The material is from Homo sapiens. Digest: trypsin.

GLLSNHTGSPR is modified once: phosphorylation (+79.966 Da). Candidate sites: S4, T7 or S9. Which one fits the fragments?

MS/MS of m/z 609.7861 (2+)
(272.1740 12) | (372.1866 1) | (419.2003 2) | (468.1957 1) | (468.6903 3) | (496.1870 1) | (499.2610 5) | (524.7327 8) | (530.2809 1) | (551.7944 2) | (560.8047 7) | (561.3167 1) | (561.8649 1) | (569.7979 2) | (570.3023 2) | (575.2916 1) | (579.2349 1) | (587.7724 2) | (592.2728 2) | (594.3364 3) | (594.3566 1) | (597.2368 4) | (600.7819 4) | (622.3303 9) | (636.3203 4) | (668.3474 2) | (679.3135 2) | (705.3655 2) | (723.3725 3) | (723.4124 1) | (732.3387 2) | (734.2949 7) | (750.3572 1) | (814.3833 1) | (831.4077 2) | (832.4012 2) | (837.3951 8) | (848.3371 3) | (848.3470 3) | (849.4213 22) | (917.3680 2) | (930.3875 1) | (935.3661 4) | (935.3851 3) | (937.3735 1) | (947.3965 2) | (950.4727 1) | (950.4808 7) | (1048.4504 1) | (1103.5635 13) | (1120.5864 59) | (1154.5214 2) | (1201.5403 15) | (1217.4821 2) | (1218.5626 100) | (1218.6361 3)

The site of modification is S9; the peptide is GLLSNHTGS[Phospho]PR. y4 at 496.1870 and b7 at 723.3725: consistent with S9, not with T7. Ion(s) y5 at 597.2368, b6 at 622.3303 and y6 at 734.2949: match for S9, no match for S4.

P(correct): 99%
Ion assignments: y2 272.1740, y8-H3PO4++ 419.2003, y8++ 468.1957, y4 496.1870, y5-H3PO4 499.2610, y9++ 524.7327, precursor-H3PO4++ 560.8047, y5-H2O 579.2349, a6 594.3364, y5 597.2368, precursor-H2O++ 600.7819, b6 622.3303, y6-H3PO4 636.3203, b7-H2O 705.3655, b7 723.3725, y6 734.2949, y7-H3PO4 750.3572, y8-H3PO4 837.3951, y7 848.3371, b9-H3PO4 849.4213, y8-H2O 917.3680, b9-NH3 930.3875, y8 935.3661, b9 947.3965, y9-H3PO4 950.4808, y9 1048.4504, precursor 1218.5626